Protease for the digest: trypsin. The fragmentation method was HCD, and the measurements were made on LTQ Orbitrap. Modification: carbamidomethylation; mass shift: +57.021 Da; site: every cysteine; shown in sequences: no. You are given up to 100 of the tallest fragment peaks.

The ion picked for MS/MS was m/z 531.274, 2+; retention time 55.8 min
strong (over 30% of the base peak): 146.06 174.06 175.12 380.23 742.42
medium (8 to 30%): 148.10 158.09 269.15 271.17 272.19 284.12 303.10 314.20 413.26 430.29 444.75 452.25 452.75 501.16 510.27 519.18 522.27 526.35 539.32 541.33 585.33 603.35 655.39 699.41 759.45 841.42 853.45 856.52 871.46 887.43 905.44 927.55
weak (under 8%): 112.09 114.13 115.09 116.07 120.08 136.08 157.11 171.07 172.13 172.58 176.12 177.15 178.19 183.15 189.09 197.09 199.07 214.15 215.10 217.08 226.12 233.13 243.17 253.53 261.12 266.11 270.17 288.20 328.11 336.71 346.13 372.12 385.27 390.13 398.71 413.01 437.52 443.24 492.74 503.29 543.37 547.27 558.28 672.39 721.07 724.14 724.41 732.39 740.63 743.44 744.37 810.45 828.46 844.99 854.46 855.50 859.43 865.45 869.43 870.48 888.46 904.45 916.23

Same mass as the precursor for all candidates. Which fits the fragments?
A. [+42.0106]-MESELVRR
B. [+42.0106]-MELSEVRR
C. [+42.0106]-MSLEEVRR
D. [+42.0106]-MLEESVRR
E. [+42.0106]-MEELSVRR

A: [+42.0106]-MESELVRR.

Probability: 99%
Matched peaks: 175.12 is y1 | 430.29 is y3 | 543.37 is y4 | 272.19 is y4²⁺ | 336.71 is y5²⁺ | 759.45 is y6 | 380.23 is y6²⁺ | 444.75 is y7²⁺ | 174.06 is b1 | 303.10 is b2 | 390.13 is b3 | 519.18 is b4 | 887.43 is b7 | 157.11 is y1-H2O | 158.09 is y1-NH3 | 314.20 is y2-NH3 | 413.26 is y3-NH3 | 526.35 is y4-NH3 | 655.39 is y5-NH3 | 742.42 is y6-NH3 | 870.48 is y7-H2O | 871.46 is y7-NH3 | 372.12 is b3-H2O | 501.16 is b4-H2O | 146.06 is a1 | 859.43 is a7 | 522.27 is precursor-H2O²⁺ | 189.09 is int ES-CO | 199.07 is int ES-H2O | 217.08 is int ES | 112.09 is immonium R-NH3 | 176.12 is y1 M+1